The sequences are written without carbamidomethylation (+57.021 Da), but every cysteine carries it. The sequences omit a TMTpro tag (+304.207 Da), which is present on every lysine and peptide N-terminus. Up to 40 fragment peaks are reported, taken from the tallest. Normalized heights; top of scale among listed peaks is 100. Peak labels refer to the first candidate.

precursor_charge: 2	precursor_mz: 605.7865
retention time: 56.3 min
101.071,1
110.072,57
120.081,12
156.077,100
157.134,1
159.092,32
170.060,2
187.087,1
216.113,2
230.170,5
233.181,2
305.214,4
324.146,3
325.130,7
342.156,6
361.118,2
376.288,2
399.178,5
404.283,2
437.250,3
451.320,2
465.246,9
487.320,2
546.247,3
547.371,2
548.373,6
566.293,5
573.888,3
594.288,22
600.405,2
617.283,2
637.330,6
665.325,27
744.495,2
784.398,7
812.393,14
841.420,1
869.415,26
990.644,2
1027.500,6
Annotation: y1 at 156.077 | Imm-H at 110.072 | Imm-W at 159.092 | b3 at 665.325 | b5 at 869.415 | b2 at 594.288 | b4 at 812.393 | Imm-F at 120.081 | b1 at 465.246 | a4 at 784.398 | a3 at 637.330 | y2 at 342.156 | y3 at 399.178 | a2 at 566.293 | intact tag at 305.214 | y2-18 at 324.146 | y4 at 546.247 | a1 at 437.250 | y5 at 617.283 | a5 at 841.420
Rank 1: CEAFGWH, probability 99%
Elemental formula: C49[13C]7H76N12[15N]2O14S | Monoisotopic mass: 1209.5562 Da | Matched intensity: 87% | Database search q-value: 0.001 | Taxon: Homo sapiens | Cleavage: one end was not made by the enzyme | Residues the ladder does not order: none

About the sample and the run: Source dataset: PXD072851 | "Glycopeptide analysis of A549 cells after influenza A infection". Sample conditions: organism: Homo sapiens; influenza A virus; strain: A549; material: cells; fraction: F13. Cleavage enzyme: trypsin. The experiment used HCD for fragmentation.